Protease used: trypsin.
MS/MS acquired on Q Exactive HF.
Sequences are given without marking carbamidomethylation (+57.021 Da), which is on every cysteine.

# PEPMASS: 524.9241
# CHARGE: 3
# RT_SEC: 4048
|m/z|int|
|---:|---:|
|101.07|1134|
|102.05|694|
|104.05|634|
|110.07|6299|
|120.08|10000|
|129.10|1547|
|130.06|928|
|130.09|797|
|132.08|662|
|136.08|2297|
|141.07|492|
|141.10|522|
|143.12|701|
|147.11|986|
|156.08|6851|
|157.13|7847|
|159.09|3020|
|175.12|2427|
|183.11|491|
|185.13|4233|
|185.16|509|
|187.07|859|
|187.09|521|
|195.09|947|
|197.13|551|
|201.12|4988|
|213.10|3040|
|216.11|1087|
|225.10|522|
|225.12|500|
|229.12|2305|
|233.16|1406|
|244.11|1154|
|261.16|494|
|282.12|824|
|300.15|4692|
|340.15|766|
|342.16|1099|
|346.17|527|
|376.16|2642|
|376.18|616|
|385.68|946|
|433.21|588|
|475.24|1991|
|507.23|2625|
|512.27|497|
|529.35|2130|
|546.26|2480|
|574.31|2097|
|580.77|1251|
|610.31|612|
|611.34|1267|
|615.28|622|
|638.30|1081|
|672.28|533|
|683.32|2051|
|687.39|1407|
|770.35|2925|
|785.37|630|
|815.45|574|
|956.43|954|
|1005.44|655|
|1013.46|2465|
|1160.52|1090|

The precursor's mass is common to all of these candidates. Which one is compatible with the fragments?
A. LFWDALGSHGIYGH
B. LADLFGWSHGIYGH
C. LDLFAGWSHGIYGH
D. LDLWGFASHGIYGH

LADLFGWSHGIYGH (B). In terms of matched b and y ions, the counts are 9 for A, 15 for B, 12 for C and 9 for D.

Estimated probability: 0.99
Ions assigned: 156.08 y1+, 213.10 y2+, 376.16 y3+, 546.26 y5+, 683.32 y6+, 342.16 y6++, 770.35 y7+, 385.68 y7++, 956.43 y8+, 1013.46 y9+, 507.23 y9++, 1160.52 y10+, 580.77 y10++, 185.13 b2+, 300.15 b3+, 195.09 y2-H2O+, 157.13 a2+, 187.07 int(AD), 201.12 int(DL-CO), 216.11 int(GW-CO), 225.10 int(SH), 229.12 int(DL), 233.16 int(LF-CO), 244.11 int(GW), 261.16 int(LF), 282.12 int(SHG), 376.18 int(DLF), 433.21 int(DLFG), 110.07 imm H, 120.08 imm F, 136.08 imm Y, 159.09 imm W